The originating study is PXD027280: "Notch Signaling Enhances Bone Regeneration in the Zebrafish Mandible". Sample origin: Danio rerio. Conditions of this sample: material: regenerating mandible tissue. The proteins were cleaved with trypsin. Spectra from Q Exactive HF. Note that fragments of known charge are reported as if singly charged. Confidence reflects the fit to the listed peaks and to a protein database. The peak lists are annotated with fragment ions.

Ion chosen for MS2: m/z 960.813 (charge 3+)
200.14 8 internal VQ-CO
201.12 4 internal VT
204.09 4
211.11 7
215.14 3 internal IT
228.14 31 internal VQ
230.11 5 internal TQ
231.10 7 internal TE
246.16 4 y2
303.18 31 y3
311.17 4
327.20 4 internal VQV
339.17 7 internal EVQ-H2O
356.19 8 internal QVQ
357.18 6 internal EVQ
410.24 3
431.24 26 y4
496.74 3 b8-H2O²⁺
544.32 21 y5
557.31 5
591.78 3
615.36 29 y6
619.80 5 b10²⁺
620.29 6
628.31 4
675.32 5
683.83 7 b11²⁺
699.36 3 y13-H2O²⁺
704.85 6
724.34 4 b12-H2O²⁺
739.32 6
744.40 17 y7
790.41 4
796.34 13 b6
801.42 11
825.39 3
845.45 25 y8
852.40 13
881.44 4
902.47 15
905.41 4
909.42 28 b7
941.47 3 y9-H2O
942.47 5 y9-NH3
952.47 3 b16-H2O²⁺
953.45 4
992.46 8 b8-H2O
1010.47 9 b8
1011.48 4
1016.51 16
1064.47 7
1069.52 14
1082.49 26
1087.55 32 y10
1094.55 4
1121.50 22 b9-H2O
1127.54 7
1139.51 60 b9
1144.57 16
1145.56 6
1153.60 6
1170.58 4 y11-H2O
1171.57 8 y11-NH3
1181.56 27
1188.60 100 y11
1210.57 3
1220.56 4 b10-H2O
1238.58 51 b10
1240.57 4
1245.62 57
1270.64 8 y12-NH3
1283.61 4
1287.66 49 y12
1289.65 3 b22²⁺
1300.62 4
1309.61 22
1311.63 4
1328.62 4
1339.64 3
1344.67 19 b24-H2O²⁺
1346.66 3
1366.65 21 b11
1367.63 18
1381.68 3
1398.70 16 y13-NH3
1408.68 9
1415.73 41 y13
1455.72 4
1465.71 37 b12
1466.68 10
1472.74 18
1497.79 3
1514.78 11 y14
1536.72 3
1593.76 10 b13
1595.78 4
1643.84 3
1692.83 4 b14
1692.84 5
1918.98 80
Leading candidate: AWH(cam)ESQITEVQVQVTQNTEALQGAR
Probability correct: 0.50
Other candidates: AWHE(cam)SQITEVQVQVTQNTEALQGAR [0.20]
Measured neutral mass: 2879.417 Da